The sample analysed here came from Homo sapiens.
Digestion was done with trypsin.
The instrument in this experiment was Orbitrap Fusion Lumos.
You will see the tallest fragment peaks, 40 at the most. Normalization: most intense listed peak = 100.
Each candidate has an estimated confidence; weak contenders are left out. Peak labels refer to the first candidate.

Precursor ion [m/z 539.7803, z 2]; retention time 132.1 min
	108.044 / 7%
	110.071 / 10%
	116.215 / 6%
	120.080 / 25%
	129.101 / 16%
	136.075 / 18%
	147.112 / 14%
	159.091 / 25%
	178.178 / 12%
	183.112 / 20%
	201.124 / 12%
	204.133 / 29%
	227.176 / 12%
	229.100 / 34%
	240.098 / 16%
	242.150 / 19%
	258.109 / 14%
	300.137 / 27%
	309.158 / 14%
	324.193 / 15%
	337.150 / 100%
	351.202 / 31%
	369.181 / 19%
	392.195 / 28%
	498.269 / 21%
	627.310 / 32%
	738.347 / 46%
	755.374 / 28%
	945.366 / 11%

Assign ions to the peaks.
738.35 y6-NH3+, 627.31 y5+, 351.20 y3+, 204.13 y2+, 755.37 y6+, 120.08 imm. F, 498.27 y4+, 183.11 a2+, 369.18 y6-H2O++, 242.15 internal-IQ, 240.10 internal-QE-H2O, 129.10 y1-H2O+, 324.19 b3+, 258.11 internal-QE, 147.11 y1+

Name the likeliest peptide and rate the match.
[Gln->pyro-Glu]-QVIQEFFGK
ID confidence: confident, 99%
Other possibilities: n/a

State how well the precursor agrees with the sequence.
Theory gives m/z 539.7820; the error is then -3.2 ppm.

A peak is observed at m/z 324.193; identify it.
The peak at m/z 324.193 is b3+: the first 3 residues (QVI), charge 1+.